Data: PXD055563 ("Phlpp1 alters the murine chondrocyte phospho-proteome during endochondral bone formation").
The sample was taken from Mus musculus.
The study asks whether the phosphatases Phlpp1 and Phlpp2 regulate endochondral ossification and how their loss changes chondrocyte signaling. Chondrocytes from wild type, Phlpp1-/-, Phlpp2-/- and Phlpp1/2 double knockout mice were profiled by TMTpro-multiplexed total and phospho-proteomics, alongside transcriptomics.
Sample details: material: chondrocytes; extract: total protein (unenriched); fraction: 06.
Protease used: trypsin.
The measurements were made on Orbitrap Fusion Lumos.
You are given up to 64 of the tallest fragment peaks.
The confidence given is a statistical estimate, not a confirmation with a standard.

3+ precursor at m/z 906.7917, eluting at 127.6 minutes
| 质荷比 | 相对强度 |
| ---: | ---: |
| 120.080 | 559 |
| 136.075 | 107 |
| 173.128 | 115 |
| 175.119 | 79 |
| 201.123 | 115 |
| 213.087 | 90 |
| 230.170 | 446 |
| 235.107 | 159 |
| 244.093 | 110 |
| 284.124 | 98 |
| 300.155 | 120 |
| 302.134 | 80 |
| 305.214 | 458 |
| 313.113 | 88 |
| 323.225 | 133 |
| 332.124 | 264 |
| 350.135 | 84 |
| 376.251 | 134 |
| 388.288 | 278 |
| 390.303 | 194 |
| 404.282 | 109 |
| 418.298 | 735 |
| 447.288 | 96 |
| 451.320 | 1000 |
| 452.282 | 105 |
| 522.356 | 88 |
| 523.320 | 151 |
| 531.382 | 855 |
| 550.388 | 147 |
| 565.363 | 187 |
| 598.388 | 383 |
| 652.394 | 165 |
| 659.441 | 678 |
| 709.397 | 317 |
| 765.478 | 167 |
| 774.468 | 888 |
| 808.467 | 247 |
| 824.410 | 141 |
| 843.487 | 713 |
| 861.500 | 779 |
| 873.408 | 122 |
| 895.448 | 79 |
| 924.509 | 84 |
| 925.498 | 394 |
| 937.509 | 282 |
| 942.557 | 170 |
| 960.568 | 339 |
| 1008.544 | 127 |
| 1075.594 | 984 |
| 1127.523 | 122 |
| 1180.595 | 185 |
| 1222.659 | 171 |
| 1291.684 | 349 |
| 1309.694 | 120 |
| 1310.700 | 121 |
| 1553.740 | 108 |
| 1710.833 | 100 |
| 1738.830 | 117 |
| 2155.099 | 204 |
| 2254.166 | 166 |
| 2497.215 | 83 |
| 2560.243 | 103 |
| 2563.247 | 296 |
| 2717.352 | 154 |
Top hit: (tmtpro)-AAFDDAIAELDTLSEESYK(tmtpro) plus a sodium ion in place of a proton (+21.982 Da), site not determined
Confidence: 0.40
Alternative assignments: something else (prob. 0.60)
Observed mass: 2717.353 Da
Identified fragments:
ion	m/z
y1+	451.32
immonium F	120.08
intact tag	305.21
b5+	824.41
b1+	376.25
immonium Y	136.08
y12+	1710.83
b2+	447.29
b6+	895.45